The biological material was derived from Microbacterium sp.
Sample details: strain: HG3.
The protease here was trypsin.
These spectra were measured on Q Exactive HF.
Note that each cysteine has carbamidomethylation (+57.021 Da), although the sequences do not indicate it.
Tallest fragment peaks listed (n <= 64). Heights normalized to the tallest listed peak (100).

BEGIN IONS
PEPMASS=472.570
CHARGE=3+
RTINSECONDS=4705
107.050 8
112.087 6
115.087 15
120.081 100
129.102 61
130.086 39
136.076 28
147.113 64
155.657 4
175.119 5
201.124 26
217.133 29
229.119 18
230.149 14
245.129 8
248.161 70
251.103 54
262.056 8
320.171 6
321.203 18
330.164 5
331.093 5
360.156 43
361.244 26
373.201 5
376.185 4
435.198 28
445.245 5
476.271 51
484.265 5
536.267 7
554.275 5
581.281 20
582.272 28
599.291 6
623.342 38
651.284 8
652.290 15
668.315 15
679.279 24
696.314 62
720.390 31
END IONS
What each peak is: {"147.11": "y1 +K", "248.16": "y2 +T", "361.24": "y3 +L", "476.27": "y4 +D", "623.34": "y5 +F", "720.39": "y6 +P", "435.20": "b3 +DYR", "582.27": "b4 +F", "696.31": "b5 +N", "129.10": "y1-H2O", "130.09": "y1-NH3", "230.15": "y2-H2O", "679.28": "b5-NH3", "251.10": "a2", "554.28": "a4", "668.32": "a5", "201.12": "internal-DL-CO", "217.13": "internal-PF-CO", "229.12": "internal-DL", "245.13": "internal-PF", "320.17": "internal-YR", "330.16": "internal-DLT", "360.16": "internal-PFD", "376.19": "internal-FDL", "581.28": "internal-YRFN", "112.09": "immonium R-NH3", "120.08": "immonium F", "136.08": "immonium Y"}
Possible sequences:
1) DYRFNPFDLTK: 0.99
Formula: C66H94N16O19; Intensity explained: 89%; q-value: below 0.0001; Observed mass: 1414.688 Da; Residues whose order the peaks leave open: D1-R3